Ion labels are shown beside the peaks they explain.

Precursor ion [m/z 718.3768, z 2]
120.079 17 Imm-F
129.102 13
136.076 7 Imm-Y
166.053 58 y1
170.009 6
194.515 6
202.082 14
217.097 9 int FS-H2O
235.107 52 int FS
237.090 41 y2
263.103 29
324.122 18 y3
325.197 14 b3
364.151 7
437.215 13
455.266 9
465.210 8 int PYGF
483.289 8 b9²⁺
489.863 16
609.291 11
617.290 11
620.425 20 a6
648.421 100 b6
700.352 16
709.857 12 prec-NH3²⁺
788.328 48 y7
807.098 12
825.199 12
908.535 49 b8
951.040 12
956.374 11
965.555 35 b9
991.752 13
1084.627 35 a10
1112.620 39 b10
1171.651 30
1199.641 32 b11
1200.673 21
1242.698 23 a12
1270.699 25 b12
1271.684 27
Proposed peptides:
  APRLPLPYGFSAM(+15.99) - 0.99
Modifications: oxidation on M13; Calculated mass: 1434.7330 Da; Explained intensity: 69%; Bond coverage: 7 of 12; Species: Homo sapiens; Measured neutral mass: 1434.739 Da

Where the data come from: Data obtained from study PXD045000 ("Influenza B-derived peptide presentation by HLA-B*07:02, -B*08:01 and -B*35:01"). The sample originates from Homo sapiens. Sample conditions: strain: C1R.B*07:02; material: B-lymphoblastoid cells; genotype: transfected with HLA-B*07:02; treatment: uninfected; extract: HLA class I peptides immunopurified with W6/32 antibody; fraction: pool 5. These peptides were analyzed without prior protease digestion. Data acquired on Q Exactive.